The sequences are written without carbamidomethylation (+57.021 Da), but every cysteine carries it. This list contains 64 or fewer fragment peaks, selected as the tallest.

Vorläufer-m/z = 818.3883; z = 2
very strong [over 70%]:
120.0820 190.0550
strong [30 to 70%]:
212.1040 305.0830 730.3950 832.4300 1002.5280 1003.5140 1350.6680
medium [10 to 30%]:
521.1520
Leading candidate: [Acetyl]-M[Oxidation]DSEIAVDCSPLLK
Confidence: 0.90
Alternative assignments: n/a
Elemental formula: C68H114N16O26S2; Matched intensity: 47%; Cleavages seen: 4 of 13; Precursor neutral mass: 1634.762 Da; Residues the ladder does not order: S3-I5, A6-V7, D8-K14
Matched peaks:
y(7): 832.43
y(9): 1002.53
b(1): 190.06
b(2): 305.08

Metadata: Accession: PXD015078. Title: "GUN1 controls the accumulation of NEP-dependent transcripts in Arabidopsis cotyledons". The sample was sourced from Arabidopsis thaliana. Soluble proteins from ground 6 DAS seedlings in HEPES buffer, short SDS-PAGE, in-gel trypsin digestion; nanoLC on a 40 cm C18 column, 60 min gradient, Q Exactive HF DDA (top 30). The sample: strain: Col-0; genotype: wild type; material: seedlings (cotyledons); treatment: lincomycin; time: 6 days after sowing; extract: soluble protein fraction. enzyme=trypsin.